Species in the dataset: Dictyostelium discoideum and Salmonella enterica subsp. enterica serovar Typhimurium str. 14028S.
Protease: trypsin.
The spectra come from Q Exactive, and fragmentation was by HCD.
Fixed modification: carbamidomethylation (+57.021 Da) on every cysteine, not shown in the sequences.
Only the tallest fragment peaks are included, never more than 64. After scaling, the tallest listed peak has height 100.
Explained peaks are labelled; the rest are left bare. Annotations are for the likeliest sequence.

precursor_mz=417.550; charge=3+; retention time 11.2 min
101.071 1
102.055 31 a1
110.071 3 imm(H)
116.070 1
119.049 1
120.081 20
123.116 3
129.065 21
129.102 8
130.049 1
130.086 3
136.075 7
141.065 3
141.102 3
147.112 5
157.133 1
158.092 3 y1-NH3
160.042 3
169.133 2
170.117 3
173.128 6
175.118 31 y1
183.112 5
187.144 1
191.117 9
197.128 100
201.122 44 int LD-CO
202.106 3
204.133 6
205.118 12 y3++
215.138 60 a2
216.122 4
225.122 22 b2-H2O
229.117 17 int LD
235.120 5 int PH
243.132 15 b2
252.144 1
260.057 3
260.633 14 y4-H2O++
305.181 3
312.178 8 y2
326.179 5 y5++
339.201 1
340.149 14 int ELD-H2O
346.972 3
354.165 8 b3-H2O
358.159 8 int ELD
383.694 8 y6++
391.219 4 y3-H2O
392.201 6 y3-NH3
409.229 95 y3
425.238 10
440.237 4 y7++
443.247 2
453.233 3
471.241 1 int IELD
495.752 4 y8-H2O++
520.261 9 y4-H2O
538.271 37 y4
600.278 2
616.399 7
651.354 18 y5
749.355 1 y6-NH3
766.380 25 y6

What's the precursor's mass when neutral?
First m/z − 1.00728, then × 3: 1249.628 Da.

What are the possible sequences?
#1 EIELDIEPHR - 99%

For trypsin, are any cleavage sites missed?
No missed sites.

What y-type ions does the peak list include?
y1, y2, y3, y4, y5, y6 and y7.

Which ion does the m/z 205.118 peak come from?
m/z 205.118 is due to y3++, that is, the last 3 residues (PHR), charge 2+.

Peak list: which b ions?
b2.